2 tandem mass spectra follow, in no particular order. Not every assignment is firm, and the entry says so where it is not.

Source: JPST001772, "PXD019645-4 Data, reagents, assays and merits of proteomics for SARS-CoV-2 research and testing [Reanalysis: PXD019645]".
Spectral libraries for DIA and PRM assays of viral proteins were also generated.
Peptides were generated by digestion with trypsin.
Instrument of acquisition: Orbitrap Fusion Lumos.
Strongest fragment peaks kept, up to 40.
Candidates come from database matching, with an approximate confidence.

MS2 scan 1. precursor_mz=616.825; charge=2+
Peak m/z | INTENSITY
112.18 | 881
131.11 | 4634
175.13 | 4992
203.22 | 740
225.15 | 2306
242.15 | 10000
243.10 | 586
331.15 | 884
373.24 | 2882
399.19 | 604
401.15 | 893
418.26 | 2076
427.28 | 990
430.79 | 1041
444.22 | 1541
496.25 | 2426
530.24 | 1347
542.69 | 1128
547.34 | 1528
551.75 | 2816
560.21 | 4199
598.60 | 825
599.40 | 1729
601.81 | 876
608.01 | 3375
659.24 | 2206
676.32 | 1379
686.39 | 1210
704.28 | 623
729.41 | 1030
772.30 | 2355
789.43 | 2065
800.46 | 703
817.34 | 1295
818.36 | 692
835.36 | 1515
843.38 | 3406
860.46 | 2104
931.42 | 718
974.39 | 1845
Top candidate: LQMALEESRR
Posterior probability: 99%
Calculated mass: 1231.6343 Da
Cleavages seen: 5 of 9
Peak assignments: b2 242.15, y3 418.26, b4 444.22, y8 2+ 496.25, y9-NH3 2+ 551.75, y5 676.32, y6 789.43, y7 860.46

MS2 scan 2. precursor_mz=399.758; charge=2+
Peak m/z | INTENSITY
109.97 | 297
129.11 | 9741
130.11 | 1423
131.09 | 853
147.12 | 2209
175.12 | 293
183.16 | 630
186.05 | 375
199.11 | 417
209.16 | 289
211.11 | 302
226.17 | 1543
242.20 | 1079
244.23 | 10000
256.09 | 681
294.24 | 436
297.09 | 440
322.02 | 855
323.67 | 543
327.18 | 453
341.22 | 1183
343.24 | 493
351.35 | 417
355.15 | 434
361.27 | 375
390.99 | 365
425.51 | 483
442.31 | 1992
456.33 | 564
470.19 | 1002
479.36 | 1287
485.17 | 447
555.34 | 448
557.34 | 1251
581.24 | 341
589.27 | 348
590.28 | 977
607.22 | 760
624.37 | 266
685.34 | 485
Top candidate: VSVAVVPK
Posterior probability: 65%
Lower-ranked matches: KDLVVPK (confidence 15%); none of these (confidence 20%)
The fragments do not clearly separate these candidates.
Peak assignments for the leading candidate: y1 147.12, y7-H2O 2+ 341.22, y3 343.24, y4 442.31, b6 555.34